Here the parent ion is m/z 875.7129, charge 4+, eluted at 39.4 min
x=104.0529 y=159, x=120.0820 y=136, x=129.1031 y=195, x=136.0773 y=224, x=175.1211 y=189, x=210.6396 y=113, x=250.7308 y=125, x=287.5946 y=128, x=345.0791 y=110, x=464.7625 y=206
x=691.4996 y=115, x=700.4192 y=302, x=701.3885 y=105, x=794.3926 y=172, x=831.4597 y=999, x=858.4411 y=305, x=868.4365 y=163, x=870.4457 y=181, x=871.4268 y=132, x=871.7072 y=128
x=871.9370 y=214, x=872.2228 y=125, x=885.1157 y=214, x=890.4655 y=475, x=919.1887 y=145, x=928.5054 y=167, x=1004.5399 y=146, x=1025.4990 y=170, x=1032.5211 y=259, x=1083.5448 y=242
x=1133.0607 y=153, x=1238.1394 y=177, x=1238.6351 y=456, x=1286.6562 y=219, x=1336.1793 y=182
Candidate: RPFSIVMPPPNVTGSLHMGHALNDTVQDVLTR - 0.60
Annotated peaks: y1 at 175.1211 | y19(2+) at 1032.5211 | y23(2+) at 1238.1394 | y24(2+) at 1286.6562 | y25(3+) at 890.4655 | b6 at 700.4192 | b7 at 831.4597 | b8 at 928.5054 | b8(2+) at 464.7625 | immonium M at 104.0529 | immonium F at 120.0820 | y23(2+) M+1 at 1238.6351

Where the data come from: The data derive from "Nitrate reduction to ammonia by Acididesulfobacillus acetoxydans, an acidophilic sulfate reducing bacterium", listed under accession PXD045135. Species: Acididesulfobacillus acetoxydans. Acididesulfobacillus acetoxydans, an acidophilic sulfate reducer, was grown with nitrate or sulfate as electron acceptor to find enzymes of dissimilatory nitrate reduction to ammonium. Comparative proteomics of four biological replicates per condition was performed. Experimental condition: strain: DSM 29876; material: cells; medium: anoxic basal medium with glycerol and yeast extract; time: mid-exponential phase; treatment: nitrate as electron acceptor (20 mM nitrate). Proteins were digested with trypsin. Instrument: Orbitrap Exploris 480; fragmentation: HCD.